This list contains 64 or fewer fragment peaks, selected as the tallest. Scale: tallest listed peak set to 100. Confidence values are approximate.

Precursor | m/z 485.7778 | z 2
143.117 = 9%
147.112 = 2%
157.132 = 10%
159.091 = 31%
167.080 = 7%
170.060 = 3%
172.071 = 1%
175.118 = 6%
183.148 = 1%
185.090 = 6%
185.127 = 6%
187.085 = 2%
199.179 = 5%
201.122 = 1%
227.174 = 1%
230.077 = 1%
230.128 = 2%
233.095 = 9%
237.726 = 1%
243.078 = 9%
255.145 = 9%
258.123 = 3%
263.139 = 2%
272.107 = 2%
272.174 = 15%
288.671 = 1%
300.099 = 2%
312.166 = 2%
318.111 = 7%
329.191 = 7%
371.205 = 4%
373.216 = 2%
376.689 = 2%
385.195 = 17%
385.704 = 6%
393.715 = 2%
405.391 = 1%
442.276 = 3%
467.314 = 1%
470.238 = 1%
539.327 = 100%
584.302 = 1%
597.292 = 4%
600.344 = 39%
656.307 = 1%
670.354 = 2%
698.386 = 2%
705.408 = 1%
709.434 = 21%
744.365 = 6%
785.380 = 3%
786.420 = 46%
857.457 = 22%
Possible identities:
- LAWINTPR (firm, 99%)
Modified residues: none; Monoisotopic mass: 969.5396 Da; Precursor error: +1.5 ppm; Explained intensity: 41%; Backbone bonds with an ion: 5 of 7; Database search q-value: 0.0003; Precursor neutral mass: 969.541 Da; Residues the ladder does not order: I4-N5, T6-P7
Ion assignments: 175.118 (y1 +R) | 373.216 (y3 +TP) | 600.344 (y5 +IN) | 786.420 (y6 +W) | 393.715 (y6++) | 857.457 (y7 +A) | 185.127 (b2 +LA) | 371.205 (b3 +W) | 255.145 (y2-NH3) | 470.238 (y4-NH3) | 157.132 (a2) | 230.128 (int AW-CO) | 258.123 (int AW) | 159.091 (imm. W)

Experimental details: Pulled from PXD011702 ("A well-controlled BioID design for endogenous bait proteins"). Material from Homo sapiens was analysed. Sample conditions: strain: HCT116; material: cells; treatment: doxorubicin and biotin; dose: doxorubicin 1 µM; biotin 50 µM; time: 24 h; medium: McCoy's 5A with dialyzed FBS; extract: streptavidin enrichment of biotinylated proteins. enzyme=trypsin. Data were collected on Q Exactive. Fragment m/z values are singly charged equivalents where a charge could be assigned, and as recorded otherwise.